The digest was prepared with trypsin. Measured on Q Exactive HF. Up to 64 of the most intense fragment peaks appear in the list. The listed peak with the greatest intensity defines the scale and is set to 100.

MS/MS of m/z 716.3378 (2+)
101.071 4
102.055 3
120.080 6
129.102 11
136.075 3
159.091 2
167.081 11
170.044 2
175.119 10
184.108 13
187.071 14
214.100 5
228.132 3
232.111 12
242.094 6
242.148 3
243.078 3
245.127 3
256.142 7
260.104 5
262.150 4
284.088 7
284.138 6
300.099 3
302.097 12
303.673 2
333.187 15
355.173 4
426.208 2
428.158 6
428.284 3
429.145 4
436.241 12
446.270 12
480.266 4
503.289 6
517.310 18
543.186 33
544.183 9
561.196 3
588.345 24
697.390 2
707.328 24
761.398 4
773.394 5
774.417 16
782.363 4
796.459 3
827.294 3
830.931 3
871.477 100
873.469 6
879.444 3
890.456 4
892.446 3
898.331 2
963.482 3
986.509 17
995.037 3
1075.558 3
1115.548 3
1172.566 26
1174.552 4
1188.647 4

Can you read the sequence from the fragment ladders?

At charge 2+, a precursor m/z of 716.3378 gives a neutral mass of 1430.661 Da.

y series, C-terminal end first, starting from the mass of water plus a proton (19.018):
y1 175.119: +156.101 = R
y2 262.150: +87.031 = S
y3 333.187: +71.037 = A
y4 446.270: +113.083 = L/I
y5 517.310: +71.040 = A
y6 588.345: +71.035 = A
y7 774.417: +186.072 = W
y8 871.477: +97.060 = P
y9 986.509: +115.032 = D
y10 1115.548: +129.039 = E
y11 1172.566: +57.018 = G
Delta mass, final y ion to intact peptide (MH+): 259.10 = a gap (could be C + R, or M + Q, in either order)

b series | from N-terminus | start H+ (1.007):
b2 260.104: +259.097 = a gap (could be C + R, or M + Q, in either order)
b? 561.196: +301.092 = a gap (could be D + W, in either order)

Combined: [gap 259.097]GEDPWAALASR. These steps give only the mass of each gap. Read L as L or I.

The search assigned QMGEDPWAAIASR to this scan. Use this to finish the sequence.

QM accounts for the 259.097 gap (calc. 259.099).
Total: 1430.661 Da calculated, 1430.661 Da from the precursor.

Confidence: 0.99
Explained peaks:
101.071 a1
102.055 immonium E
159.091 immonium W
175.119 y1
187.071 internal GE
232.111 a2
242.094 b2-18
243.078 b2-17
245.127 y2-17
256.142 internal PW-28
260.104 b2
262.150 y2
284.088 internal GED-18
284.138 internal PW
300.099 b3-17
302.097 internal GED
333.187 y3
355.173 internal PWA
428.158 b4-18
429.145 b4-17
436.241 y8^2
446.270 y4
517.310 y5
543.186 b5-18
561.196 b5
588.345 y6
707.328 precursor-18^2
774.417 y7
827.294 b7-17
871.477 y8
898.331 b8-17
986.509 y9
1115.548 y10
1172.566 y11